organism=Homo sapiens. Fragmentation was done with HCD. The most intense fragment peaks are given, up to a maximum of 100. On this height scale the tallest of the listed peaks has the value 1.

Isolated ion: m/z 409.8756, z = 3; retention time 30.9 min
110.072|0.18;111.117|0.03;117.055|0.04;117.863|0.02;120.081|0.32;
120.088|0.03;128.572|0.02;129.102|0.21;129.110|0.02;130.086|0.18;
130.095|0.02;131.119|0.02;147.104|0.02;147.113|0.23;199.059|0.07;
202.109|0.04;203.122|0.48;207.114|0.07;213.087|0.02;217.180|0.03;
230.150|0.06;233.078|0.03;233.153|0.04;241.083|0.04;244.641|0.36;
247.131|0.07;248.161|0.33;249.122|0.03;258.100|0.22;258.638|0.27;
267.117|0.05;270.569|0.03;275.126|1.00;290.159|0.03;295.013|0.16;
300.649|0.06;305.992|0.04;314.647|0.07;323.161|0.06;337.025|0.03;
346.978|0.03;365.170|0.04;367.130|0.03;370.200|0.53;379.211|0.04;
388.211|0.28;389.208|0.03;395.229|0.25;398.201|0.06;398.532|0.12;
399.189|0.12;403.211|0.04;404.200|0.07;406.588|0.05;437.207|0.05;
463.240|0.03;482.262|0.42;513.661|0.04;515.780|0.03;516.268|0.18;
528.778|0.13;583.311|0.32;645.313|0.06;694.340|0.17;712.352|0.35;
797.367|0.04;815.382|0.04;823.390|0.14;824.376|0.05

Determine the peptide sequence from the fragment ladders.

The precursor is at m/z 409.8756, its charge is 3+, and its neutral mass is 1226.605 Da.

y ions: C-terminus first, starting mass water plus a proton (19.018):
y1 147.113: +128.095 = K
y2 248.161: +101.048 = T
y3 395.229: +147.068 = F
y4 482.262: +87.033 = S
y5 583.311: +101.049 = T
y6 712.352: +129.041 = E
Intact peptide (MH+) less the final y ion: 515.26 = an unread stretch

b-ion ladder, read starting at the N-terminus, from a single proton (1.007):
b2 275.126: +274.119 = maybe H + H
b3 388.211: +113.085 = L/I
b4 516.268: +128.057 = Q
b5 645.313: +129.045 = E

Reading, N- to C-terminus: (274.119 Da)LQETSFTK (unresolved stretches are given as masses). Mass does not tell L from I, so L stands for either.

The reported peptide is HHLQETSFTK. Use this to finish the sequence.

274.119 = HH (calculated 274.118)
Its calculated mass is 1226.604 Da, and the precursor gives 1226.605.

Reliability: 0.99
What each peak is:
b2: 275.13
b3-H2O: 370.20
y4: 482.26
y6: 712.35
y2: 248.16
y5: 583.31
immonium F: 120.08
b3: 388.21
b4 2+: 258.64
y3: 395.23
y1: 147.11
y1-H2O: 129.10
immonium H: 110.07
y1-NH3: 130.09
b4: 516.27
y6-H2O: 694.34
y7-NH3: 823.39
b5-NH3 2+: 314.65
a2: 247.13
precursor-NH3 3+: 404.20
b5: 645.31
b5 2+: 323.16
y2-H2O: 230.15
int(TSFT): 437.21
b6-NH3 2+: 365.17
b7-H2O: 815.38
int(HLQ): 379.21
int(FT): 249.12